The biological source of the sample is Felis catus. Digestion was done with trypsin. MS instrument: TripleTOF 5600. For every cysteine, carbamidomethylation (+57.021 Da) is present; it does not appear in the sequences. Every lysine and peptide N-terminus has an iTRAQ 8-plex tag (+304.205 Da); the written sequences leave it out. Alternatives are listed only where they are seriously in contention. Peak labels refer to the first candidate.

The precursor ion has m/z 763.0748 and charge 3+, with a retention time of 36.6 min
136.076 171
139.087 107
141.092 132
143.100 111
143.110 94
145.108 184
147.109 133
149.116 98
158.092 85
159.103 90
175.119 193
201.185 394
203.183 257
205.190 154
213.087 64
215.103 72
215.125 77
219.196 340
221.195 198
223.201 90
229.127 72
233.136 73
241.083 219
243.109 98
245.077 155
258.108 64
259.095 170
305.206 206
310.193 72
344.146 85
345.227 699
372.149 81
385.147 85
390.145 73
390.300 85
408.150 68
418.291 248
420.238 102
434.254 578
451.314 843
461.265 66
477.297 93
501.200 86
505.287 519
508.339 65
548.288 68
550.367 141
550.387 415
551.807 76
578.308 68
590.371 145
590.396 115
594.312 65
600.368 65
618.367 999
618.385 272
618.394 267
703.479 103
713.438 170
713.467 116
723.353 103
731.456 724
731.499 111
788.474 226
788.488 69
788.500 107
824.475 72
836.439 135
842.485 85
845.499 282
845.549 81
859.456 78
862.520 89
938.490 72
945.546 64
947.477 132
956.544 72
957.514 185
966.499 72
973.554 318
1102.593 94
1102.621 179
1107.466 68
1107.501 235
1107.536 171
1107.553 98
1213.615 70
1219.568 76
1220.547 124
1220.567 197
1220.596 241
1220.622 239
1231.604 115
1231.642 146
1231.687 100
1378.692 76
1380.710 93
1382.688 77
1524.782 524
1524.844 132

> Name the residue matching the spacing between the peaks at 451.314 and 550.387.
They sit 99.073 apart, and that matches valine (V) (residue mass 99.068).

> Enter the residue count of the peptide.
Its length is 15 residues.

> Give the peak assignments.
y1 +K 451.31, y2 +V 550.39, y3 +Y 713.44, y4 +E 842.49, y5 +D 957.51, b1 +E 434.25, b2 +A 505.29, b3 +L 618.39, b4 +L 731.46, b5 +G 788.49, b6 +G 845.50, b7 +Q 973.55, b8 +E 1102.59, b9 +E 1231.64, y4-18 824.48, b3-18 600.37, b7-17 956.54, b9-18 1213.62, a2 477.30, a3 590.37, int GGQ 243.11, int EVD 344.15, int GGQE 372.15, imm. Y 136.08

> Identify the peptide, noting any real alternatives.
EALLGGQEEVDEYVK - high, 99%

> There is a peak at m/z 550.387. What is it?
The ion observed at m/z 550.387 is y2. It represents the last 2 residues (VK), charge 1+.

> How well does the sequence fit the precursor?
The calculated m/z comes out at 763.0808, for an error of -7.8 ppm.

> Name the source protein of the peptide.
EF-hand domain-containing protein (RCN2, A0ABI7YAS5), residues 42 to 56.

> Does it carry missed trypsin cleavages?
It has none.